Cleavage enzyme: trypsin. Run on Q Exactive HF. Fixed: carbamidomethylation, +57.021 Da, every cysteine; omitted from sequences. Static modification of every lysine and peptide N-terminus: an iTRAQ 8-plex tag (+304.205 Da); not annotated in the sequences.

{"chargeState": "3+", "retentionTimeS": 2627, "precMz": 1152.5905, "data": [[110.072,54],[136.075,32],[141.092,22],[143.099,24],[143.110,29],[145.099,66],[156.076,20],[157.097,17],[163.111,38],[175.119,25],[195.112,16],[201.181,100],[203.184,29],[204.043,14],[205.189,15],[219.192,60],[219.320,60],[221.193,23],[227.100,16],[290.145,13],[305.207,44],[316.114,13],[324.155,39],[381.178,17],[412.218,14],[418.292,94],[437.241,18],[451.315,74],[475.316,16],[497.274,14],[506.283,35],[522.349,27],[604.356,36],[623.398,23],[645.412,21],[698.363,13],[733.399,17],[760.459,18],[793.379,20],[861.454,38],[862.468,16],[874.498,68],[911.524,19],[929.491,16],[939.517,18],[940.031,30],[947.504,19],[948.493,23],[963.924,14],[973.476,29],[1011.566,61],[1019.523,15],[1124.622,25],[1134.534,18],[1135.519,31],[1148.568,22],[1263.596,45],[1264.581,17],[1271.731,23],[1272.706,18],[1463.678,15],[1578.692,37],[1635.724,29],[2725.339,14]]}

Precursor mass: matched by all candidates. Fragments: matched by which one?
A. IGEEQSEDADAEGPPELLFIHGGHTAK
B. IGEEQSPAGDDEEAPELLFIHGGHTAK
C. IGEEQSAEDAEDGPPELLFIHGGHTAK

Which one? C, IGEEQSAEDAEDGPPELLFIHGGHTAK.

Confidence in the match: 99%
Peak annotations: b1 (418.292); y1 (451.315); y6 (874.498); y7 (1011.566); imm(H) (110.072); b9 (1263.596); internal PPE (324.155); b5 (861.454); b12 (1578.692); b3 (604.356); y7(2+) (506.283); b13 (1635.724); y2 (522.349); b6 (948.493); y3 (623.398); b8 (1148.568); y4 (760.459); y15(2+) (939.517); b4 (733.399); internal PP (195.112); b2 (475.316); internal PE (227.100); b11 (1463.678); b7 (1019.523); y7-H2O(2+) (497.274); internal GEE (316.114)